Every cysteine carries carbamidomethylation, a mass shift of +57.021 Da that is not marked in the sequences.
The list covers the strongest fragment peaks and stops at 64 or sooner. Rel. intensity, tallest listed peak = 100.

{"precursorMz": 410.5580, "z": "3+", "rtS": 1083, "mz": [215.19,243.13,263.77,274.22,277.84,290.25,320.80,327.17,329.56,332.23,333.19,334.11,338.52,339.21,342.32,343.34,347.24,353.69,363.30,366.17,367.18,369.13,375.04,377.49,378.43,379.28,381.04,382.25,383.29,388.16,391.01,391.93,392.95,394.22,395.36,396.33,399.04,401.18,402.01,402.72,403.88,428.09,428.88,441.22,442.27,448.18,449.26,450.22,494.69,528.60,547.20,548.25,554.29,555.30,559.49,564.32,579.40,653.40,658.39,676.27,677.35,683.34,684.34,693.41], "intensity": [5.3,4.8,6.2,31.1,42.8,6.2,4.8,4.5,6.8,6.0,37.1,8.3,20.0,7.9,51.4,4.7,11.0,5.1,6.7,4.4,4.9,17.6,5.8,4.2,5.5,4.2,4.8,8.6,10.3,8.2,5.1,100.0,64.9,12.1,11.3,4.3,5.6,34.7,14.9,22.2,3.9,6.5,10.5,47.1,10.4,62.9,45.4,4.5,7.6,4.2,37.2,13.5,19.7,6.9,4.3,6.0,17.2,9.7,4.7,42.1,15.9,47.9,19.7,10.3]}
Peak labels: 333.19 -> y3 +GTR; 448.18 -> y4 +D; 547.20 -> y5 +V; 274.22 -> y5(2+); 676.27 -> y6 +E; 338.52 -> y6(2+); 441.22 -> b4; 554.29 -> b5 +L; 277.84 -> b5(2+); 683.34 -> b6 +E; 342.32 -> b6(2+); 391.93 -> b7(2+) +V; 442.27 -> b4+i; 548.25 -> y5+i; 555.30 -> b5+i; 677.35 -> y6+i; 684.34 -> b6+i
Possible identities:
* RGQVLEVDGTR - 0.99
Modifications: none | Molecular formula: C50H88N18O18 | Calculated monoisotopic mass: 1228.6524 Da | Mass error: -0.2 ppm | Source protein: Vacuolar proton pump subunit B (CHLRE_02g076350v5, A8IA45) | Taxon: Chlamydomonas reinhardtii | Observed mass: 1228.652 Da

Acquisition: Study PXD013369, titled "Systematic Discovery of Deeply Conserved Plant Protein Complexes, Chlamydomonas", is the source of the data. organism=Chlamydomonas reinhardtii. The sample: run type: fraction series; material: whole cells; fraction: 50. Enzymatic digestion was performed using trypsin. Ion dissociation was performed by CID. MS2 resolution: low (0.5 m/z tolerance).